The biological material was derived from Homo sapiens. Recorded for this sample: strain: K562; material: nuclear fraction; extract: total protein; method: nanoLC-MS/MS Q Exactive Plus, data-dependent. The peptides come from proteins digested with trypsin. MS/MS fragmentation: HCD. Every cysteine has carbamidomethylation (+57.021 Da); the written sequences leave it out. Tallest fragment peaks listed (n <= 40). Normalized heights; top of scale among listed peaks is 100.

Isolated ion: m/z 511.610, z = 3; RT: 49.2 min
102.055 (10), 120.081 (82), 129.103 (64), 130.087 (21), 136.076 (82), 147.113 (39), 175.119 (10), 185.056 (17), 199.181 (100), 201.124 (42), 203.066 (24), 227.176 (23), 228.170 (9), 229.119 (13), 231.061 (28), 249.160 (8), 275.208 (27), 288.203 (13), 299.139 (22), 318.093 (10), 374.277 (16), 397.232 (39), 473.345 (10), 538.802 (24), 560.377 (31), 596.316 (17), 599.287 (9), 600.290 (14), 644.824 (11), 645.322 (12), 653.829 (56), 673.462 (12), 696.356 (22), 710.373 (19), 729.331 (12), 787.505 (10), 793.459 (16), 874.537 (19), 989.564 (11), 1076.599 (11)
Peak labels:
* 147.113 = y1 +K
* 275.208 = y2 +K
* 374.277 = y3 +V
* 473.345 = y4 +V
* 560.377 = y5 +S
* 673.462 = y6 +L
* 787.505 = y7 +N
* 874.537 = y8 +S
* 989.564 = y9 +D
* 1076.599 = y10 +S
* 538.802 = y10^2+
* 596.316 = y11^2+ +D
* 653.829 = y12^2+ +D
* 710.373 = y13^2+ +I
* 227.176 = b2 +II
* 129.103 = y1-H2O
* 130.087 = y1-NH3
* 644.824 = y12-H2O^2+
* 199.181 = a2
* 185.056 = DS-H2O internal
* 201.124 = LS internal
* 203.066 = DS internal
* 228.170 = VK internal
* 229.119 = ID internal
* 231.061 = DD internal
* 318.093 = DDS internal
* 645.322 = y12-H2O^2+ isotope
Best candidate: IIDDSDSNLSVVKK [toss-up, 50%]; alternatively ILDDSDSNLSVVKK [toss-up, 50%]